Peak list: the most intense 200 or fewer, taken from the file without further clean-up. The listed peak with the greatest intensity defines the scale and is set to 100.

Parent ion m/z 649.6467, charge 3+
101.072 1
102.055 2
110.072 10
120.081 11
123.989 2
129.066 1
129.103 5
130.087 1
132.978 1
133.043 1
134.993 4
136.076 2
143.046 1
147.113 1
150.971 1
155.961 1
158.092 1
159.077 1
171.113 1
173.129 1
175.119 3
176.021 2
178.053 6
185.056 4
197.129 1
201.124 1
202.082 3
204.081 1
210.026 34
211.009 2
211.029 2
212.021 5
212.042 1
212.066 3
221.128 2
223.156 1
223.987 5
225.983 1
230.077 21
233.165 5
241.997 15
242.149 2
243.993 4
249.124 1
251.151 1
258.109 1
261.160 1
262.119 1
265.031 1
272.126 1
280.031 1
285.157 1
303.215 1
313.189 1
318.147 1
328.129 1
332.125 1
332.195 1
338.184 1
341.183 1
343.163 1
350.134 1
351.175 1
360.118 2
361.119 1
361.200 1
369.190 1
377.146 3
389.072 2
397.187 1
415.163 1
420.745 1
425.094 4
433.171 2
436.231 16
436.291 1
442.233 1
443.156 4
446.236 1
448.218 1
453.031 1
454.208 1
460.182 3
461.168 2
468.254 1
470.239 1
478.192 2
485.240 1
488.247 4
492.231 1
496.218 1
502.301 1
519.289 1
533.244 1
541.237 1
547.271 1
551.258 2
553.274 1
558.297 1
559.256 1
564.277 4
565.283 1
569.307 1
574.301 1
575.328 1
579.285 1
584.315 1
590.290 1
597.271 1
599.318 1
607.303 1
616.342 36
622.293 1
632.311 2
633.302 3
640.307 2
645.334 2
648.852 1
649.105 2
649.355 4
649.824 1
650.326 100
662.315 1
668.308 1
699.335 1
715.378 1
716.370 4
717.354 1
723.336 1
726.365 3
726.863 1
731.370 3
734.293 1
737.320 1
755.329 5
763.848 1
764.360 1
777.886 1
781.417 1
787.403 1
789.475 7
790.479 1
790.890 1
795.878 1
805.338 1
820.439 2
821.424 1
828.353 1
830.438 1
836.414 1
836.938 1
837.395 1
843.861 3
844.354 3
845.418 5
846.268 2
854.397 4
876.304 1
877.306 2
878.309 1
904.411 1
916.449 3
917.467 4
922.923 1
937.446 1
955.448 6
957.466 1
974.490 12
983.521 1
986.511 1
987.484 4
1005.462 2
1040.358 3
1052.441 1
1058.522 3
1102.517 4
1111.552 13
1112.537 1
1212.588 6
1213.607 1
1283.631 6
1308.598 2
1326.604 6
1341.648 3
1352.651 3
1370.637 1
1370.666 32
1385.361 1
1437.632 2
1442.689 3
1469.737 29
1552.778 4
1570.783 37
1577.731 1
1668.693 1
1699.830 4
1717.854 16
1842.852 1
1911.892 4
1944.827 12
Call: DNFTVSATHGSVDPSERK, 0.99
Mods: none
Precursor error: +2.7 ppm
Intensity explained: 42%
Bonds covered: 16 of 17
Protein: RNA helicase (ACA1_054340, L8H7J0)
Measured neutral mass: 1945.918 Da
Fragment matches: {"147.113": "y1", "303.215": "y2", "519.289": "y4", "616.342": "y5", "731.370": "y6", "830.438": "y7", "917.467": "y8", "974.490": "y9", "1111.552": "y10", "1212.588": "y11", "1283.631": "y12", "1370.666": "y13", "1469.737": "y14", "1570.783": "y15", "1717.854": "y16", "916.449": "y17(2+)", "230.077": "b2", "377.146": "b3", "478.192": "b4", "129.103": "y1-18", "130.087": "y1-17", "599.318": "y5-17", "957.466": "y9-17", "547.271": "y10-18(2+)", "1352.651": "y13-18", "726.365": "y14-18(2+)", "1552.778": "y15-18", "1699.830": "y16-18", "212.066": "b2-18", "360.118": "b3-17", "460.182": "b4-18", "461.168": "b4-17", "202.082": "a2", "159.077": "internal-SA", "173.129": "internal-TV-28", "201.124": "internal-TV", "221.128": "internal-FT-28", "249.124": "internal-FT", "262.119": "internal-NF", "397.187": "internal-SATH", "470.239": "internal-PSER", "102.055": "Imm-E", "110.072": "Imm-H", "120.081": "Imm-F", "361.119": "b3-17+i", "726.863": "y14-18(2+)+i"}

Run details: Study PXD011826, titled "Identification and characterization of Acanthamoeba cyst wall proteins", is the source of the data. Taxon: Acanthamoeba castellanii str. Neff. Proteomic identification of cyst wall proteins of Acanthamoeba castellanii from purified mature cyst walls. Biological replicates were digested in solution or in gel with trypsin or chymotrypsin and analysed by LC-MS/MS to identify lectin families. The sample: strain: Neff; material: purified mature cyst walls. Proteins were cut into peptides with trypsin.